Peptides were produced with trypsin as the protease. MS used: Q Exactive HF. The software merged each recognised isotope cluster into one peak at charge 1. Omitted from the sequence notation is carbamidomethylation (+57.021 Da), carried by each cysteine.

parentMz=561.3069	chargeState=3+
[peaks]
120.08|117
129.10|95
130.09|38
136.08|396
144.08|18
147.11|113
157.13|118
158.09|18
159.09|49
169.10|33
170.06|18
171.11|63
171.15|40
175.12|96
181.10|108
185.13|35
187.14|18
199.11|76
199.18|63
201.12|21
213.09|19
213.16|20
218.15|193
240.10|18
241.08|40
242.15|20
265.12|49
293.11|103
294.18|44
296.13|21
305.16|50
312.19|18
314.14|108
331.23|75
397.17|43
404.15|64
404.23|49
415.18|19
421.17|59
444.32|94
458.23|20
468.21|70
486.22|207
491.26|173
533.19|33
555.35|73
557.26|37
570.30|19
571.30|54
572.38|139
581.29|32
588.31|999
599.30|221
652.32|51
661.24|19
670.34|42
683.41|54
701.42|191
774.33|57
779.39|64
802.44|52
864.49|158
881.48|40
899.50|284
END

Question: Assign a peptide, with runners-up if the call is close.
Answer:
  AIPTDTAIPTIPSAASR [almost certain]

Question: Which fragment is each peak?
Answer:
157.13,a2
158.09,y1-NH3
175.12,y1
185.13,b2
294.18,internal-IPT-H2O
296.13,internal-PTD-H2O
312.19,internal-IPT
314.14,internal-PTD
404.23,y4
415.18,internal-PTDT
486.22,internal-PTDTA
491.26,y5
570.30,y6-H2O
581.29,b6-H2O
588.31,y6
599.30,b6
670.34,b7
802.44,y8
881.48,y9-H2O
899.50,y9

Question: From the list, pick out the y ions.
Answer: y1, y4, y5, y6, y8 and y9.

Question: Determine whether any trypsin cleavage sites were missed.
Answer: Missed sites: 0.

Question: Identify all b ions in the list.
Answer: b2, b6 and b7.

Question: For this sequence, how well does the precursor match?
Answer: By calculation the m/z is 561.3088, which means an error of -3.4 ppm.